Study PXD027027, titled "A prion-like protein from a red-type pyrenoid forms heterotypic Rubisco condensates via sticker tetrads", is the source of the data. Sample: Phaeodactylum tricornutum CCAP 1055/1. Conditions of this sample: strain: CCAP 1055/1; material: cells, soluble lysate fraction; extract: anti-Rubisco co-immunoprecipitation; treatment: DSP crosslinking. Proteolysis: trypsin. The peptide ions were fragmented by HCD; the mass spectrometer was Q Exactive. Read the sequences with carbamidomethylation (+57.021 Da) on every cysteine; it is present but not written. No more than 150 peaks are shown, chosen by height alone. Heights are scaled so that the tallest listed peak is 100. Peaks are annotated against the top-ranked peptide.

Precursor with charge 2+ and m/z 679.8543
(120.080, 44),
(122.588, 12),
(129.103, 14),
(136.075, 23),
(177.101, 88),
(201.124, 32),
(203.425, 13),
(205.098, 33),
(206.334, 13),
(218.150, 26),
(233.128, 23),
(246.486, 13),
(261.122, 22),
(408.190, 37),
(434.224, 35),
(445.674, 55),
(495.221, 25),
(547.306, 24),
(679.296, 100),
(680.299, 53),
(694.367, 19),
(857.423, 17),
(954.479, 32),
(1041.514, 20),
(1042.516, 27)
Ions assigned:
  218.150 y2+ +AK
  434.224 y4+ +TD
  547.306 y5+ +I
  694.367 y6+ +F
  857.423 y7+ +Y
  954.479 y8+ +P
  1041.514 y9+ +S
  205.098 b2+ +GF
  129.103 y1-H2O+
  201.124 y2-NH3+
  177.101 a2+
  233.128 internal-PY-CO
  261.122 internal-PY
  408.190 internal-PYF
  495.221 internal-SPYF
  120.080 immonium F
  136.075 immonium Y
Candidate sequences:
#1 GFISPYFITDAK (near certain)
Molecular formula: C66H95N13O18 | Neutral mass: 1357.694 Da | Order taken from the database: G1-F2, T9-D10, A11-K12